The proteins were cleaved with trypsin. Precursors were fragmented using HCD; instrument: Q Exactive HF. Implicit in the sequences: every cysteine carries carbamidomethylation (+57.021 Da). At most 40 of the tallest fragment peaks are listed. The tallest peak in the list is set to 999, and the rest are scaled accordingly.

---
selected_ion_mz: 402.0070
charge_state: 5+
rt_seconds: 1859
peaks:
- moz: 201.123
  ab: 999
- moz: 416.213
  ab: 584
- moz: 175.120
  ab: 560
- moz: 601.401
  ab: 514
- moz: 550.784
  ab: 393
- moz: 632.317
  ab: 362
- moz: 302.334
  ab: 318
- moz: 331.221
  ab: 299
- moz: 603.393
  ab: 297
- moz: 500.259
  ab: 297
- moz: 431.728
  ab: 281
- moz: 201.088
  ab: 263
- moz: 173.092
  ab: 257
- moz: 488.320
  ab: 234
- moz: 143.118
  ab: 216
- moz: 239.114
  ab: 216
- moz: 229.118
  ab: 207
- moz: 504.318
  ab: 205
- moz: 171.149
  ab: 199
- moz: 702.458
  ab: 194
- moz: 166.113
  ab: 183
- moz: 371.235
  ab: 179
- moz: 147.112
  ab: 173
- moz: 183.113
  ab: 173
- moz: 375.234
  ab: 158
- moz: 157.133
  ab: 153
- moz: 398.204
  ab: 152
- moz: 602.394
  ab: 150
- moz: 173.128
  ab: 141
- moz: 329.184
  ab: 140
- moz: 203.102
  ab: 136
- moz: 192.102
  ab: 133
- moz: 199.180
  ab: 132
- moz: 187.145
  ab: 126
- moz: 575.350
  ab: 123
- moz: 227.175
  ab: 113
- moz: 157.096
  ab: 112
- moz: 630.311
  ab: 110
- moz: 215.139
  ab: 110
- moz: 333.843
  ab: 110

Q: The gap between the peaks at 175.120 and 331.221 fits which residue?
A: Gap: 156.101 | Match: arginine (R) | Residue mass: 156.101

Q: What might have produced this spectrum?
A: DKTAVDLYTHTFAPDRR
Chance of being right: 99%

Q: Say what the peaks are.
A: 175.120 y1, 331.221 y2, 166.113 y2^2+, 431.728 y7^2+, 500.259 y8^2+, 333.843 y8^3+, 550.784 y9^2+, 632.317 y10^2+, 173.092 b3^2+, 416.213 b4, 630.311 b6, 398.204 b4-H2O

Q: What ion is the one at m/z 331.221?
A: m/z 331.221, ion y2, the last 2 residues (RR), charge 1+.

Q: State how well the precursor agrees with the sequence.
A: That is an error of -1.6 ppm, since the calculated m/z is 402.0076.

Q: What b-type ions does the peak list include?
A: b3, b4 and b6.